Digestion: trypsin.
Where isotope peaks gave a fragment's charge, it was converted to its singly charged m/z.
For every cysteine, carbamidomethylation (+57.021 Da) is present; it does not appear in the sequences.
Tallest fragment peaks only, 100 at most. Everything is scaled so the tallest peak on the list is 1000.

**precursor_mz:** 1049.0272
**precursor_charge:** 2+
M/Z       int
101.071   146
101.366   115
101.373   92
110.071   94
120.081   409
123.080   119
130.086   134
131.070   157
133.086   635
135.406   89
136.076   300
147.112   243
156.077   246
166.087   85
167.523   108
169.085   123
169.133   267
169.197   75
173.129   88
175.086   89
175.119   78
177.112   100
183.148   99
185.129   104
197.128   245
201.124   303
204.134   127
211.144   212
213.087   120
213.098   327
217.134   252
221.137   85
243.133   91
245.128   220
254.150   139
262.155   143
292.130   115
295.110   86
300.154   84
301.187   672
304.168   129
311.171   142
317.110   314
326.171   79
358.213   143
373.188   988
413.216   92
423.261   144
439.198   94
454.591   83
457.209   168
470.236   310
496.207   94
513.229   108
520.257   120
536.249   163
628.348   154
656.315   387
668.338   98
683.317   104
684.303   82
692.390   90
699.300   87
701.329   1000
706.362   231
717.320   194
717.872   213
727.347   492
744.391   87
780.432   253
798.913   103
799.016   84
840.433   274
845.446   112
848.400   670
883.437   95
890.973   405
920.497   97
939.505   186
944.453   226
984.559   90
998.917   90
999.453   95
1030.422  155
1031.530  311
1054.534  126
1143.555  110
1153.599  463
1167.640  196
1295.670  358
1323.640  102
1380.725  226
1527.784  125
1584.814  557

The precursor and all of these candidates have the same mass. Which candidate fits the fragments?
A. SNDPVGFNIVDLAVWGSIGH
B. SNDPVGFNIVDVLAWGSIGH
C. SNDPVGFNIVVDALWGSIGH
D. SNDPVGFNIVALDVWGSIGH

The answer is B.

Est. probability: 99%
Assignments: Imm-H (110.071), Imm-F (120.081), y1 (156.077), y2 (213.098), int(PVG) (254.150), int(VGF) (304.168), b3 (317.110), y4 (413.216), y5 (470.236), b5-NH3 (496.207), b5 (513.229), int(PVGFNI) (628.348), y6 (656.315), b7 (717.320), y7 (727.347), y8 (840.433), y17^2 (890.973), y9 (939.505), b9 (944.453), y10 (1054.534), y11 (1153.599), y13 (1380.725), y14 (1527.784), y15 (1584.814)